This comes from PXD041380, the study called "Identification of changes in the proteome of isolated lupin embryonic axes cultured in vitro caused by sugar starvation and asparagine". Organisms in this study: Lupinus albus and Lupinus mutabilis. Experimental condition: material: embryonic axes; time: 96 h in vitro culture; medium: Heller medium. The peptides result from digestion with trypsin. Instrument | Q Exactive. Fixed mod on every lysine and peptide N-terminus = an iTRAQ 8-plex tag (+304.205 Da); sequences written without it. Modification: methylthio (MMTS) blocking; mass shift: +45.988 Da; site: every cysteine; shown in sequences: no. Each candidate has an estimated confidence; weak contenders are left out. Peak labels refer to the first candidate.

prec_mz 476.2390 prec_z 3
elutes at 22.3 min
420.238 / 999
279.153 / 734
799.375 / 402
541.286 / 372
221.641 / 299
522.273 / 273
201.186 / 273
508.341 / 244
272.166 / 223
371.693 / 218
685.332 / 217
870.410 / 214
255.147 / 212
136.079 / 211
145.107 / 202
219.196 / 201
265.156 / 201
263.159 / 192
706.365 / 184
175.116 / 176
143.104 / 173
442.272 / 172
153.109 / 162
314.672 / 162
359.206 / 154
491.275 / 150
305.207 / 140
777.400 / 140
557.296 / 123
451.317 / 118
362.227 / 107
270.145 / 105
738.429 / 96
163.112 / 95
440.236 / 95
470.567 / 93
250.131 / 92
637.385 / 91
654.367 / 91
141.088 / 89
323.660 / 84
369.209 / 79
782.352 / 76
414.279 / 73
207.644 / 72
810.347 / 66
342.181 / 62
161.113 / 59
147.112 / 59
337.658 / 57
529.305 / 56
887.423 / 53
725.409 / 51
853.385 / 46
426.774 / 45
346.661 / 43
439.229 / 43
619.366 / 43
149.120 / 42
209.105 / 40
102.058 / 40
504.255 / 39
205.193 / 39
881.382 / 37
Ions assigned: 359.21 is y3 | 522.27 is y4 | 685.33 is y5 | 799.38 is y6 | 870.41 is y7 | 420.24 is b1 | 557.30 is b2 | 279.15 is b2++ | 314.67 is b3++ | 371.69 is b4++ | 255.15 is y2-NH3 | 342.18 is y3-NH3 | 504.26 is y4-H2O | 782.35 is y6-NH3 | 853.39 is y7-NH3 | 270.15 is b2-H2O++ | 529.31 is a2 | 470.57 is prec-NH3+++ | 209.11 is internal-HA
Top hit: DHANYYSPR - high, 99%
Mods: only the fixed ones | Formula: C56[13C]7H91N18[15N]O19 | Calculated mass: 1425.6944 Da | Error: +0.6 ppm | Bonds covered: 6 of 8 | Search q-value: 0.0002 | Precursor neutral mass: 1425.695 Da